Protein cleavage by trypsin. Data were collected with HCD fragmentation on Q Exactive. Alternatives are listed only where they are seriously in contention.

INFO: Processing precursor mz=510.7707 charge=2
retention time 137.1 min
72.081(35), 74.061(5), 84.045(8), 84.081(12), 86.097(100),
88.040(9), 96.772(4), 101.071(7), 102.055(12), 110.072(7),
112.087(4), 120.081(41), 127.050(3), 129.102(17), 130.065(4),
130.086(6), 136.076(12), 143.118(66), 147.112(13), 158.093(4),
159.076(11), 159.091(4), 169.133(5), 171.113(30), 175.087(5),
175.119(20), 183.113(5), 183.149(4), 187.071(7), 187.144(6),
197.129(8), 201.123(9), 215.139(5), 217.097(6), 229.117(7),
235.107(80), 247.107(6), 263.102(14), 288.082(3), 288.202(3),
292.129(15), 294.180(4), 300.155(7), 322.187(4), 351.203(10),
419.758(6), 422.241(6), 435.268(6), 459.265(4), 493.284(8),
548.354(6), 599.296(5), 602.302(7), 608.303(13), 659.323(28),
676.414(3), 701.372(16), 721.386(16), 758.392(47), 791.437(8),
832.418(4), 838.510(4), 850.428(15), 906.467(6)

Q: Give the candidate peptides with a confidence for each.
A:
1. GLELDAAGFK [0.99]

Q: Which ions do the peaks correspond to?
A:
84.045 imm E-H2O
84.081 imm K-NH3
86.097 imm L/I
88.040 imm D
102.055 imm E
120.081 imm F
129.102 y1-H2O
130.086 y1-NH3
143.118 a2
147.112 y1
159.076 int DA-CO
171.113 b2
187.071 int DA
294.180 y2
300.155 b3
351.203 y3
422.241 y4
608.303 y6
721.386 y7
832.418 y8-H2O
850.428 y8
Probably co-isolated: LDDQIIFR (2+, m/z 510.28): y1 175.119, b2 229.117, y2 322.187, y3 435.268, y4 548.354, y5 676.414, y6 791.437, y7 906.467